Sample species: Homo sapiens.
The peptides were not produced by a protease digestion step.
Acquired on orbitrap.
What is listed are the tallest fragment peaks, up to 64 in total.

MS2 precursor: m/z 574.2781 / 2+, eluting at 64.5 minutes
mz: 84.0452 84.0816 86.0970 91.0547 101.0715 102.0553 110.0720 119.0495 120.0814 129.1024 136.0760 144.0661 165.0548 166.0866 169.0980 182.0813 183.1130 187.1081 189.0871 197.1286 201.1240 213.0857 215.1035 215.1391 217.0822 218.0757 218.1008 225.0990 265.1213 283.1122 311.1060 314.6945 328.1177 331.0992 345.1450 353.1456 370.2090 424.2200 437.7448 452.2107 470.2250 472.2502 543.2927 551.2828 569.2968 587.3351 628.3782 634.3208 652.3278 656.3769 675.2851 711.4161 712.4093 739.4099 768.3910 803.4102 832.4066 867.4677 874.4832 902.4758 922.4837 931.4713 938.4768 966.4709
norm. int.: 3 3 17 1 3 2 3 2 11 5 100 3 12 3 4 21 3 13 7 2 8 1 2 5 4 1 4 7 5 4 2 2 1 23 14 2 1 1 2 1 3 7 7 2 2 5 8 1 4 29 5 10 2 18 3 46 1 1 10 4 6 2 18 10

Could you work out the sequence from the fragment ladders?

A precursor at m/z 574.2781 with charge 2+ means a neutral mass of 1146.542 Da.

y ladder, starting at 19.018 for water plus a proton, read from the C-terminus:
y1 182.0813: +163.0635 = Y
y2 345.1450: +163.0637 = Y
y(n) 832.4066: +487.2616 = unidentified residues
y(n) 931.4713: +99.0647 = V
MH+ exceeds the last y ion by 216.08, corresponding to a gap, perhaps C + L/I, or D + T, or E + S

b ladder as read from the N-terminus, with a proton (1.007) as the base:
b2 217.0822: +216.0749 = a gap, perhaps C + L/I, or D + T, or E + S
b4 472.2502: +255.1680 = a gap, perhaps R + V
b5 543.2927: +71.0425 = A
b6 656.3769: +113.0842 = L/I
b7 803.4102: +147.0333 = M(+15.99)
b8 966.4709: +163.0607 = Y
Mass difference, last b ion to MH+ minus H2O: 163.07 = Y

Between the cleavages of b 472.2502 and y 832.4066, by the precursor mass: 156.10 = R

Sequence with mass gaps: (216.0749 Da)VRALM(ox)YY. Read L as L or I.

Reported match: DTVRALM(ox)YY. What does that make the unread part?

- DT: calculated 216.075, observed 216.0749
The peptide's calculated mass is 1146.538 Da.

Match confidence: almost certain
Interpreted peaks:
182.0813	y1
345.1450	y2
832.4066	y6
931.4713	y7
217.0822	b2
472.2502	b4
543.2927	b5
656.3769	b6
803.4102	b7
966.4709	b8
867.4677	y7-CH4SO
739.4099	b7-CH4SO
902.4758	b8-CH4SO
189.0871	a2
628.3782	a6
938.4768	a8
183.1130	int(TV-H2O)
201.1240	int(TV)
283.1122	int(M(ox)Y-CO)
311.1060	int(M(ox)Y)
86.0970	immonium L/I
136.0760	immonium Y